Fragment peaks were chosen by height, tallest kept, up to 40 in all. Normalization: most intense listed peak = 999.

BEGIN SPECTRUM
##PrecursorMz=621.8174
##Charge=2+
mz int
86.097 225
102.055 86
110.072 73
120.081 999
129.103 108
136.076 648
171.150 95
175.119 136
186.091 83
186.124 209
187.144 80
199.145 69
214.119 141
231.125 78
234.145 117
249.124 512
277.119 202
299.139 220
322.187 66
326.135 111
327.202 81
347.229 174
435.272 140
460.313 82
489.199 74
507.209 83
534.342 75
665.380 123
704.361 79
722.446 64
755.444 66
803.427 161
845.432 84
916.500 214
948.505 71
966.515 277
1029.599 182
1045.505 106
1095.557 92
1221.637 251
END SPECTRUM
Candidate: FES(fo)EVYILSK 0.90
Molecular formula: C58H87N11O19
Theoretical neutral mass: 1241.6180 Da
Order taken from the database: S3-E4, V5-Y6, S9-K10
Explained peaks:
immonium L/I 86.097
immonium E 102.055
immonium F 120.081
y1-H2O 129.103
immonium Y 136.076
y2 234.145
a2 249.124
b2 277.119
y3 347.229
y4 460.313
int S(fo)EVY 507.209
y6 722.446
y8-H2O 948.505
y8 966.515
y9 1095.557

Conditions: Derived from Enterobacter cloacae. Experimental condition: strain: ATCC 23355; material: cell lysate; extract: streptavidin enrichment of click-labelled proteins. The peptides come from proteins digested with trypsin. MS instrument: Q Exactive Plus. Peaks come from MaxQuant's processed lists, in which most multiply charged fragments are given as 1+.